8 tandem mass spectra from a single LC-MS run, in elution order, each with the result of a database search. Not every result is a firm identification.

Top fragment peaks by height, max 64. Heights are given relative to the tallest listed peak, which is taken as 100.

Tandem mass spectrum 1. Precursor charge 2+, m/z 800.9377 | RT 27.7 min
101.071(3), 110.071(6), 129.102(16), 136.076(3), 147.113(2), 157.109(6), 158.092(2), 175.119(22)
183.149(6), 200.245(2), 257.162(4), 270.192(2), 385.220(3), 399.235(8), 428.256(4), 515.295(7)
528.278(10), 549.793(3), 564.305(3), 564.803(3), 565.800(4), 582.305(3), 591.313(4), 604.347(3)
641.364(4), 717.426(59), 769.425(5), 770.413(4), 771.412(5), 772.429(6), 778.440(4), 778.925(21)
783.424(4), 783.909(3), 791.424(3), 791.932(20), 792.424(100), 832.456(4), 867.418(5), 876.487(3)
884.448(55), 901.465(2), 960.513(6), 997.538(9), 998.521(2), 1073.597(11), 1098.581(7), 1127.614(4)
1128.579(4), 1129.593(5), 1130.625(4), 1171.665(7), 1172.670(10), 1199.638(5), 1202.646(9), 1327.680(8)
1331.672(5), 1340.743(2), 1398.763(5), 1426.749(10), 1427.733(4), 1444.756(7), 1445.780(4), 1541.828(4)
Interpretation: RLEELQDLTTQVR 0.99
Explained peaks:
101.071(3) immonium Q, 110.071(6) ?, 129.102(16) ?, 136.076(3) ?, 147.113(2) ?, 157.109(6) y1-18, 158.092(2) y1-17, 175.119(22) y1
183.149(6) ?, 200.245(2) ?, 257.162(4) y2-17, 270.192(2) b2, 385.220(3) b6^2+, 399.235(8) b3, 428.256(4) ?, 515.295(7) ?
528.278(10) b4, 549.793(3) b9^2+, 564.305(3) ?, 564.803(3) ?, 565.800(4) ?, 582.305(3) ?, 591.313(4) b10-18^2+, 604.347(3) y5
641.364(4) b5, 717.426(59) y6, 769.425(5) b6, 770.413(4) ?, 771.412(5) ?, 772.429(6) ?, 778.440(4) ?, 778.925(21) ?
783.424(4) ?, 783.909(3) ?, 791.424(3) ?, 791.932(20) prec-18^2+, 792.424(100) prec-17^2+, 832.456(4) y7, 867.418(5) b7-17, 876.487(3) ?
884.448(55) b7, 901.465(2) ?, 960.513(6) y8, 997.538(9) b8, 998.521(2) ?, 1073.597(11) y9, 1098.581(7) b9, 1127.614(4) ?
1128.579(4) ?, 1129.593(5) ?, 1130.625(4) ?, 1171.665(7) ?, 1172.670(10) ?, 1199.638(5) b10, 1202.646(9) y10, 1327.680(8) b11
1331.672(5) y11, 1340.743(2) ?, 1398.763(5) a12, 1426.749(10) b12, 1427.733(4) y12-17, 1444.756(7) y12, 1445.780(4) ?, 1541.828(4) ?

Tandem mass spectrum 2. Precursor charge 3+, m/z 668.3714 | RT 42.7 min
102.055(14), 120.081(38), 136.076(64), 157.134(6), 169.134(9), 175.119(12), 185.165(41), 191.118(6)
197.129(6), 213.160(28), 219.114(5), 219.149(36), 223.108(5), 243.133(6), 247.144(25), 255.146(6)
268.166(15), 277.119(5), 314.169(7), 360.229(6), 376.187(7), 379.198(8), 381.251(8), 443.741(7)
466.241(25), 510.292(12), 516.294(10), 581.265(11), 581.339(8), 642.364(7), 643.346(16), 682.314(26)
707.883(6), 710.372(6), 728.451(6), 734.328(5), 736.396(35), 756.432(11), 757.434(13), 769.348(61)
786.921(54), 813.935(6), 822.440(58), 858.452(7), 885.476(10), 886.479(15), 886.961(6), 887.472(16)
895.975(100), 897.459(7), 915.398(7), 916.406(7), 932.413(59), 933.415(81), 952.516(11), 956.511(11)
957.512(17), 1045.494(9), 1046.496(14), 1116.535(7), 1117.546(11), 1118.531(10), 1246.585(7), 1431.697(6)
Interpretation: VLFATGMGNIRDVIPFPR 0.99
Explained peaks:
102.055(14) ?, 120.081(38) immonium F, 136.076(64) ?, 157.134(6) ?, 169.134(9) ?, 175.119(12) y1, 185.165(41) a2, 191.118(6) ?
197.129(6) ?, 213.160(28) b2, 219.114(5) ?, 219.149(36) ?, 223.108(5) ?, 243.133(6) ?, 247.144(25) ?, 255.146(6) y2-17
268.166(15) ?, 277.119(5) ?, 314.169(7) ?, 360.229(6) b3, 376.187(7) ?, 379.198(8) ?, 381.251(8) ?, 443.741(7) ?
466.241(25) ?, 510.292(12) ?, 516.294(10) y4, 581.265(11) ?, 581.339(8) ?, 642.364(7) y11^2+, 643.346(16) ?, 682.314(26) ?
707.883(6) y12^2+, 710.372(6) ?, 728.451(6) y6, 734.328(5) ?, 736.396(35) y13^2+, 756.432(11) ?, 757.434(13) ?, 769.348(61) ?
786.921(54) y14^2+, 813.935(6) ?, 822.440(58) y15^2+, 858.452(7) ?, 885.476(10) ?, 886.479(15) ?, 886.961(6) y16-18^2+, 887.472(16) ?
895.975(100) y16^2+, 897.459(7) ?, 915.398(7) ?, 916.406(7) ?, 932.413(59) ?, 933.415(81) ?, 952.516(11) y17^2+, 956.511(11) ?
957.512(17) ?, 1045.494(9) ?, 1046.496(14) ?, 1116.535(7) ?, 1117.546(11) ?, 1118.531(10) ?, 1246.585(7) ?, 1431.697(6) ?

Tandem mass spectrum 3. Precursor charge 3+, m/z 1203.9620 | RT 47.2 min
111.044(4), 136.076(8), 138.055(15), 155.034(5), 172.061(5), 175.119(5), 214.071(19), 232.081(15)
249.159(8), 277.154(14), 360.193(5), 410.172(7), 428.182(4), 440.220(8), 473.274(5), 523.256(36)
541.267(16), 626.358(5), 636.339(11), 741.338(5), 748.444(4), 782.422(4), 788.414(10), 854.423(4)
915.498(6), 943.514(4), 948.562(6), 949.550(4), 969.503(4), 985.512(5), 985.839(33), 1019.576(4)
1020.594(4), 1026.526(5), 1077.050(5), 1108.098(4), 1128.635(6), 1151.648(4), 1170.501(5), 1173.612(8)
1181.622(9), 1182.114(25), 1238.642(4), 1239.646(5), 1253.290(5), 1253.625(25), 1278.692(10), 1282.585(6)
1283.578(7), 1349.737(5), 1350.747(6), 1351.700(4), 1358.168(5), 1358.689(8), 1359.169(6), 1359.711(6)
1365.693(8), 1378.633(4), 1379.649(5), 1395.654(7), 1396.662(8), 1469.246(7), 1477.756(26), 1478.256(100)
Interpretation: IYYTIPQC[+71.0371]N[+0.9840]NLLSVLDNVDTEGKEQVIAEVR selected as M+1 0.50; or IYYTIPQC[+71.0371]NN[+0.9840]LLSVLDNVDTEGKEQVIAEVR selected as M+1 0.35
Explained peaks under the best match:
111.044(4) ?, 136.076(8) immonium Y, 138.055(15) ?, 155.034(5) ?, 172.061(5) ?, 175.119(5) y1, 214.071(19) ?, 232.081(15) ?
249.159(8) a2, 277.154(14) b2, 360.193(5) ?, 410.172(7) int(YYT-18), 428.182(4) int(YYT), 440.220(8) b3, 473.274(5) ?, 523.256(36) b4-18
541.267(16) b4, 626.358(5) ?, 636.339(11) b5-18, 741.338(5) ?, 748.444(4) ?, 782.422(4) ?, 788.414(10) ?, 854.423(4) ?
915.498(6) ?, 943.514(4) y8, 948.562(6) ?, 949.550(4) ?, 969.503(4) ?, 985.512(5) ?, 985.839(33) ?, 1019.576(4) ?
1020.594(4) ?, 1026.526(5) ?, 1077.050(5) ?, 1108.098(4) ?, 1128.635(6) y10, 1151.648(4) ?, 1170.501(5) ?, 1173.612(8) ?
1181.622(9) ?, 1182.114(25) ?, 1238.642(4) ?, 1239.646(5) y11-18, 1253.290(5) ?, 1253.625(25) ?, 1278.692(10) ?, 1282.585(6) b10
1283.578(7) b10 iso1, 1349.737(5) ?, 1350.747(6) ?, 1351.700(4) ?, 1358.168(5) ?, 1358.689(8) ?, 1359.169(6) ?, 1359.711(6) ?
1365.693(8) y24^2+, 1378.633(4) b11-17, 1379.649(5) b11-17 iso1, 1395.654(7) b11, 1396.662(8) b11 iso1, 1469.246(7) y26-18^2+, 1477.756(26) ?, 1478.256(100) y26^2+

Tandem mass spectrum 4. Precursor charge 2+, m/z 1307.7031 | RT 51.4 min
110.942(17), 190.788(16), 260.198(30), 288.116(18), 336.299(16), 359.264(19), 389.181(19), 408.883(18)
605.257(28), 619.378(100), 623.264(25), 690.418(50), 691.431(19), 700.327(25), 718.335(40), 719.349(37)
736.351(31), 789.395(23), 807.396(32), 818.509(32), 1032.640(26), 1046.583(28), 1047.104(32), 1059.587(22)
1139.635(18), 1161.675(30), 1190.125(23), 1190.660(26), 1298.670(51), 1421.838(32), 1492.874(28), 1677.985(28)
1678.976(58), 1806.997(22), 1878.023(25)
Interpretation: SFTADTLAEGQAFLETLKAPYVLK selected as M+1 0.99
Explained peaks:
110.942(17) ?, 190.788(16) ?, 260.198(30) y2, 288.116(18) int(TAD), 336.299(16) ?, 359.264(19) y3, 389.181(19) b4-18, 408.883(18) ?
605.257(28) b6-18, 619.378(100) y5, 623.264(25) b6, 690.418(50) y6, 691.431(19) ?, 700.327(25) ?, 718.335(40) b7-18, 719.349(37) ?
736.351(31) b7, 789.395(23) ?, 807.396(32) b8, 818.509(32) y7, 1032.640(26) y9, 1046.583(28) y19^2+, 1047.104(32) ?, 1059.587(22) ?
1139.635(18) y21^2+, 1161.675(30) y10, 1190.125(23) y22^2+, 1190.660(26) ?, 1298.670(51) prec-17^2+, 1421.838(32) y12, 1492.874(28) y13, 1677.985(28) ?
1678.976(58) ?, 1806.997(22) y16, 1878.023(25) y17

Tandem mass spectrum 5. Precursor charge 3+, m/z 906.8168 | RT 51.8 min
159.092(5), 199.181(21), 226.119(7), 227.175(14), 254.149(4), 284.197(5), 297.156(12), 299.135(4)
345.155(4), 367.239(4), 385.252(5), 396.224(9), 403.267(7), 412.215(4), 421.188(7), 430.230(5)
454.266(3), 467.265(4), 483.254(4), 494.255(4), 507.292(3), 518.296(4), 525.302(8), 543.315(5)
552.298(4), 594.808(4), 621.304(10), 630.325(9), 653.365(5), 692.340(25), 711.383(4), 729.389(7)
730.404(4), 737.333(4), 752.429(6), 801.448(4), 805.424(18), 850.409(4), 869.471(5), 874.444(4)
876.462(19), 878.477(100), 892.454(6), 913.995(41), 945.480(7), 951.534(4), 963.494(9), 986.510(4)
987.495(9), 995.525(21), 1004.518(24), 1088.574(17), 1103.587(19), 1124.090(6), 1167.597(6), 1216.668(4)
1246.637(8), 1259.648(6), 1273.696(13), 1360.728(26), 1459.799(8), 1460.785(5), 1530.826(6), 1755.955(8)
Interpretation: LLGTSAWYAPGAAVSGLVQAIACDQKK 0.90
Explained peaks:
159.092(5) immonium W, 199.181(21) a2, 226.119(7) int(APG), 227.175(14) b2, 254.149(4) ?, 284.197(5) b3, 297.156(12) int(APGA), 299.135(4) ?
345.155(4) int(SAW), 367.239(4) b4-18, 385.252(5) ?, 396.224(9) int(PGAAV), 403.267(7) y3, 412.215(4) ?, 421.188(7) int(AWY), 430.230(5) ?
454.266(3) b5-18, 467.265(4) ?, 483.254(4) int(PGAAVS), 494.255(4) y9-17^2+, 507.292(3) ?, 518.296(4) y4, 525.302(8) b6-18, 543.315(5) b6
552.298(4) y10^2+, 594.808(4) ?, 621.304(10) y5, 630.325(9) ?, 653.365(5) ?, 692.340(25) y6, 711.383(4) b7-18, 729.389(7) b7
730.404(4) y14^2+, 737.333(4) ?, 752.429(6) ?, 801.448(4) y16^2+, 805.424(18) y7, 850.409(4) ?, 869.471(5) y18-18^2+, 874.444(4) b8-18
876.462(19) y8, 878.477(100) y18^2+, 892.454(6) b8, 913.995(41) y19^2+, 945.480(7) b9-18, 951.534(4) ?, 963.494(9) b9, 986.510(4) y9-18
987.495(9) y9-17, 995.525(21) y20^2+, 1004.518(24) y9, 1088.574(17) y21^2+, 1103.587(19) y10, 1124.090(6) y22^2+, 1167.597(6) y23^2+, 1216.668(4) y11
1246.637(8) y25^2+, 1259.648(6) b13, 1273.696(13) y12, 1360.728(26) y13, 1459.799(8) y14, 1460.785(5) ?, 1530.826(6) y15, 1755.955(8) y18

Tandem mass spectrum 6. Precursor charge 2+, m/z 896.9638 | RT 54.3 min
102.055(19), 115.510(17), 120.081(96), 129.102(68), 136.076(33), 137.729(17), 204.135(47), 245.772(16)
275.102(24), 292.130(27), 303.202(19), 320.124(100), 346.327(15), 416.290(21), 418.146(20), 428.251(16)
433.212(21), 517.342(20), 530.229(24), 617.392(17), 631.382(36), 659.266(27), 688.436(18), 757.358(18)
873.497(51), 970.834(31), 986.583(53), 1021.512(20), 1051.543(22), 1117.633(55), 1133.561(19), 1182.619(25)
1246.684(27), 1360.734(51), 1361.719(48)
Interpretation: N[Deamidated]GFINEMLEINTLVGK 0.90
Explained peaks:
102.055(19) immonium E, 115.510(17) ?, 120.081(96) immonium F, 129.102(68) y1-18, 136.076(33) ?, 137.729(17) ?, 204.135(47) y2, 245.772(16) ?
275.102(24) ?, 292.130(27) a3, 303.202(19) y3, 320.124(100) b3, 346.327(15) ?, 416.290(21) y4, 418.146(20) ?, 428.251(16) y8-18^2+
433.212(21) b4, 517.342(20) y5, 530.229(24) b5-17, 617.392(17) ?, 631.382(36) y6, 659.266(27) b6-17, 688.436(18) ?, 757.358(18) ?
873.497(51) y8, 970.834(31) ?, 986.583(53) y9, 1021.512(20) ?, 1051.543(22) ?, 1117.633(55) y10, 1133.561(19) ?, 1182.619(25) ?
1246.684(27) y11, 1360.734(51) y12, 1361.719(48) ?

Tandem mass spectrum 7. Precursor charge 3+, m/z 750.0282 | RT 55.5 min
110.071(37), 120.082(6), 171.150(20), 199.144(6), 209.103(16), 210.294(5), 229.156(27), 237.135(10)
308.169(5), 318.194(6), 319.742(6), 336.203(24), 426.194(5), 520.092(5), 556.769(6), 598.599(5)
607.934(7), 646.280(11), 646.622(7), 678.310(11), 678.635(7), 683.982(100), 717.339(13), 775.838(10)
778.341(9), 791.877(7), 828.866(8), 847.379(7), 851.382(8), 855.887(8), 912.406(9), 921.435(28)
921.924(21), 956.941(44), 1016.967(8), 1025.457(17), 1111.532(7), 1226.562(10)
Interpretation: VVHAMEANAVDFLDLLNEPL with a calcium ion in place of two protons (+37.947 Da) (unlocalised) 0.40
Explained peaks:
110.071(37) immonium H, 120.082(6) immonium F, 171.150(20) a2, 199.144(6) b2, 209.103(16) ?, 210.294(5) ?, 229.156(27) y2, 237.135(10) ?
308.169(5) ?, 318.194(6) b3-18, 319.742(6) ?, 336.203(24) b3, 426.194(5) ?, 520.092(5) ?, 556.769(6) ?, 598.599(5) ?
607.934(7) ?, 646.280(11) ?, 646.622(7) ?, 678.310(11) ?, 678.635(7) ?, 683.982(100) y18^3+, 717.339(13) ?, 775.838(10) b14^2+
778.341(9) ?, 791.877(7) ?, 828.866(8) ?, 847.379(7) ?, 851.382(8) y7, 855.887(8) ?, 912.406(9) ?, 921.435(28) ?
921.924(21) ?, 956.941(44) ?, 1016.967(8) y18-17^2+, 1025.457(17) y18^2+, 1111.532(7) y9, 1226.562(10) y10

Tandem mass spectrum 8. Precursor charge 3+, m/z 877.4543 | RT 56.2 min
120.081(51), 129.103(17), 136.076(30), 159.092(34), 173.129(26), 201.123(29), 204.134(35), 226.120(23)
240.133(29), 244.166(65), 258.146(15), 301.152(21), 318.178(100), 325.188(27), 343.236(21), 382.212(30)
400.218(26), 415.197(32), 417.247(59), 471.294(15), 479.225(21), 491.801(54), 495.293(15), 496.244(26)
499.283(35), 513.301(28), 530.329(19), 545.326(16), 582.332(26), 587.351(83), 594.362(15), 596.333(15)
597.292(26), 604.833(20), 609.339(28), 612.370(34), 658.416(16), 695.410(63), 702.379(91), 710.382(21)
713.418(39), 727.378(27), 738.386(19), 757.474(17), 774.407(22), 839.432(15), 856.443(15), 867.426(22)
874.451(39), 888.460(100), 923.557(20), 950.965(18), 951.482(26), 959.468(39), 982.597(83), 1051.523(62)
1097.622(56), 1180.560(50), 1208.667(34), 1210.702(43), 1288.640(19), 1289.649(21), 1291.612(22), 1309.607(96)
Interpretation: VTGLGALTPIGNNIEEYWDGLVNGK 0.99
Explained peaks:
120.081(51) ?, 129.103(17) y1-18, 136.076(30) immonium Y, 159.092(34) immonium W, 173.129(26) a2, 201.123(29) b2, 204.134(35) y2, 226.120(23) ?
240.133(29) b3-18, 244.166(65) ?, 258.146(15) b3, 301.152(21) y3-17, 318.178(100) y3, 325.188(27) ?, 343.236(21) ?, 382.212(30) int(PIGN)
400.218(26) y4-17, 415.197(32) ?, 417.247(59) y4, 471.294(15) a6, 479.225(21) ?, 491.801(54) ?, 495.293(15) ?, 496.244(26) ?
499.283(35) b6, 513.301(28) y5-17, 530.329(19) y5, 545.326(16) ?, 582.332(26) ?, 587.351(83) y6, 594.362(15) b7-18, 596.333(15) ?
597.292(26) ?, 604.833(20) ?, 609.339(28) int(PIGNNI), 612.370(34) b7, 658.416(16) ?, 695.410(63) b8-18, 702.379(91) y7, 710.382(21) ?
713.418(39) b8, 727.378(27) ?, 738.386(19) ?, 757.474(17) ?, 774.407(22) ?, 839.432(15) ?, 856.443(15) ?, 867.426(22) ?
874.451(39) ?, 888.460(100) y8, 923.557(20) b10, 950.965(18) y17-17^2+, 951.482(26) ?, 959.468(39) y17^2+, 982.597(83) ?, 1051.523(62) y9
1097.622(56) ?, 1180.560(50) y10, 1208.667(34) b13, 1210.702(43) ?, 1288.640(19) ?, 1289.649(21) ?, 1291.612(22) y11-18, 1309.607(96) y11

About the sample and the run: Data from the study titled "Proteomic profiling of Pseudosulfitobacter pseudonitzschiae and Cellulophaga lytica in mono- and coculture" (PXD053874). Species in the dataset: Cellulophaga lytica and Pseudosulfitobacter pseudonitzschiae. Conditions of this sample: material: cells from agar colonies; medium: RMAR agar (1.2% agar). Proteins were proteolysed with trypsin. The peptide ions were fragmented by HCD; the mass spectrometer was Orbitrap Exploris 480.